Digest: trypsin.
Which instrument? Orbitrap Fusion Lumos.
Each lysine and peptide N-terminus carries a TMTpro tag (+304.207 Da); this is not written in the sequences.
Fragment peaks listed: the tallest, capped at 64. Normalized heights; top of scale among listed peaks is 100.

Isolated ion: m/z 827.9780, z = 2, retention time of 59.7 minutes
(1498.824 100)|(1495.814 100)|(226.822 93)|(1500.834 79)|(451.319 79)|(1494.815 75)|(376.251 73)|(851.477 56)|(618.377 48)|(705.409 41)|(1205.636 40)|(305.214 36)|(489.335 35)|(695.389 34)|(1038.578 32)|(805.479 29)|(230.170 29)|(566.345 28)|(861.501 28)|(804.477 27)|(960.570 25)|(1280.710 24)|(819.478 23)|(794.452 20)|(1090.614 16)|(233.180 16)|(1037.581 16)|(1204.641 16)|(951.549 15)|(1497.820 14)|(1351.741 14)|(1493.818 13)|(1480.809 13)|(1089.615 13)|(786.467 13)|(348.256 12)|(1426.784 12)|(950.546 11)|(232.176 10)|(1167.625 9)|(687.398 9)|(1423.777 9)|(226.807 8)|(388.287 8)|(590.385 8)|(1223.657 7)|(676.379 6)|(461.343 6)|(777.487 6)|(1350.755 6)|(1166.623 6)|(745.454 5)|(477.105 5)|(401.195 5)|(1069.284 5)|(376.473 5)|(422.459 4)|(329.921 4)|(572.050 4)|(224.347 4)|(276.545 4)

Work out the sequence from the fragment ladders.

The precursor at m/z 827.9780, charge 2+, has a neutral mass of 1653.941 Da.

y ladder, read from the C-terminal end, beginning with water plus a proton (19.018):
y1 451.319: +432.301 = K(+304.21)
y2 566.345: +115.026 = D
y3 695.389: +129.044 = E
y4 794.452: +99.063 = V
y5 851.477: +57.025 = G
y6 950.546: +99.069 = V
y7 1037.581: +87.035 = S
y8 1166.623: +129.042 = E
Interval from the last y ion to the full peptide (MH+): 488.33 = a gap (could be A + L/I, after taking off the terminal +304.21, in either order)

b ladder, read from the N-terminal end, beginning with a proton (1.007):
b1 376.251: +375.244 = A with the terminal +304.21
b2 489.335: +113.084 = L/I
b3 618.377: +129.042 = E
b4 705.409: +87.032 = S
b5 804.477: +99.068 = V
b6 861.501: +57.024 = G
b7 960.570: +99.069 = V
b8 1089.615: +129.045 = E
b9 1204.641: +115.026 = D
How far from the last b ion to MH+ minus water? 432.30 = K(+304.21)

Match = ALESVGVEDK, mass (calc.) = 1653.943 Da. The masses do not tell L from I, so that choice is not read from the ladders.

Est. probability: 99%
Explained peaks:
- tag ion, 305.214
- a(1), 348.256
- b(1), 376.251
- y(1), 451.319
- a(2), 461.343
- b(2), 489.335
- y(2), 566.345
- a(3), 590.385
- b(3), 618.377
- b(4)-18, 687.398
- y(3), 695.389
- b(4), 705.409
- b(5)-18, 786.467
- y(4), 794.452
- b(5), 804.477
- y(5), 851.477
- b(6), 861.501
- y(6), 950.546
- b(7), 960.570
- y(7), 1037.581
- b(8), 1089.615
- b(8)+i, 1090.614
- y(8), 1166.623
- b(9), 1204.641